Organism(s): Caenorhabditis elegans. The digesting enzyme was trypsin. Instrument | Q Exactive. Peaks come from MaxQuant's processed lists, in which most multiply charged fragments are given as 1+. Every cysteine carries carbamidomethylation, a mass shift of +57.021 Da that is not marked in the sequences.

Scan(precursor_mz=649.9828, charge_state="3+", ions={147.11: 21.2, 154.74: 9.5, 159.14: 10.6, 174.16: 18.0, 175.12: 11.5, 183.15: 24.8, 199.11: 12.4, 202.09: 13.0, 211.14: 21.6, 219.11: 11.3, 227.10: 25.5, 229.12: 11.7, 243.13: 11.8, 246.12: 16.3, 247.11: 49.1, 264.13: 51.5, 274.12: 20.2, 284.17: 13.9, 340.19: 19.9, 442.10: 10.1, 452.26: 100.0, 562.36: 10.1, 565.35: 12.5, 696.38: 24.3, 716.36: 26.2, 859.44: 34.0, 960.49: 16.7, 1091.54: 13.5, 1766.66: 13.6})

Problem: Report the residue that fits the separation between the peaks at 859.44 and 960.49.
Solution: The observed gap, 101.05, agrees with the residue mass of threonine (T), 101.05.

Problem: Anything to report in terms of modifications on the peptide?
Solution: Nope.

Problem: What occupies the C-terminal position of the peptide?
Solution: The residue is lysine (K).

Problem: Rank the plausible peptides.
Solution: QYPEPIEMTYMLPAHK
Match probability: 0.99

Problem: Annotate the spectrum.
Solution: y1+ at 147.11, PI-CO internal at 183.15, PE-CO internal at 199.11, PI internal at 211.14, PE internal at 227.10, IE internal at 243.13, a2+ at 264.13, b2-H2O+ at 274.12, y2+ at 284.17, y6-NH3++ at 340.19, y4+ at 452.26, y5+ at 565.35, y6+ at 696.38, y7+ at 859.44, y8+ at 960.49, y9+ at 1091.54

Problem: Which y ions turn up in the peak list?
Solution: y1, y2, y4, y5, y6, y7, y8 and y9.